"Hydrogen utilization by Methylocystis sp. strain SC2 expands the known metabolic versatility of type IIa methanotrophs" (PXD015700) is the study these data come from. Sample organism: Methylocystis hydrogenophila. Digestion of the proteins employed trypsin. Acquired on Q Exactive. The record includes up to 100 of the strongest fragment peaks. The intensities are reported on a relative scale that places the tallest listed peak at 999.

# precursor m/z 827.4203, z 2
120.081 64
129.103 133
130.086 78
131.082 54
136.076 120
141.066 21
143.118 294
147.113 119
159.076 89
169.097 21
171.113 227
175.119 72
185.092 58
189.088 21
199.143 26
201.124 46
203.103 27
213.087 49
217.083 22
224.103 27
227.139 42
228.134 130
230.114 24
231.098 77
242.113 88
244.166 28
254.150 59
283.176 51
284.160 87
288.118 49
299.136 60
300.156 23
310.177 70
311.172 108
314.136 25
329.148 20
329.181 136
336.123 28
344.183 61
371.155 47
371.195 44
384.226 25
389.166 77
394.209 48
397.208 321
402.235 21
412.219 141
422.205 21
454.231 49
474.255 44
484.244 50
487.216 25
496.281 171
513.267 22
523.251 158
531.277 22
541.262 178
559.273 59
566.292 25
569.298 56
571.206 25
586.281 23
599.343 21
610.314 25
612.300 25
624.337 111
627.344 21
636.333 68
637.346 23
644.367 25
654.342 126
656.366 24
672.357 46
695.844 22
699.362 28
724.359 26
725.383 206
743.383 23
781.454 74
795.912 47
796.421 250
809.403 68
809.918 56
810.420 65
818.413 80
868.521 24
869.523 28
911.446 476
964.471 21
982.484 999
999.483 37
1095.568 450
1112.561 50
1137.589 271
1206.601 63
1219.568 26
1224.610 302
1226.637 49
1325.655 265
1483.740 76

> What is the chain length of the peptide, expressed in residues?
Its length is 16 residues.

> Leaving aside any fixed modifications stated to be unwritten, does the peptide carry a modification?
Nope.

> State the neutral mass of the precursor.
First m/z − 1.00728, then × 2: 1652.826 Da.

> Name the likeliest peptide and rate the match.
GLGMAEIADATQVSYK, probability 90%

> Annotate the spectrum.
ion	m/z
y1-H2O	129.103
y1-NH3	130.086
imm. Y	136.076
a2	143.118
y1	147.113
b2	171.113
b3	228.134
TQ internal	230.114
DAT internal	288.118
IAD internal	300.156
y2	310.177
TQV-H2O internal	311.172
TQV internal	329.181
IADA internal	371.195
y3	397.208
y4	496.281
y5	624.337
y6	725.383
b8	743.383
y7	796.421
precursor-H2O++	818.413
y8	911.446
y9-H2O	964.471
y9	982.484
y10	1095.568
y11-H2O	1206.601
y11	1224.610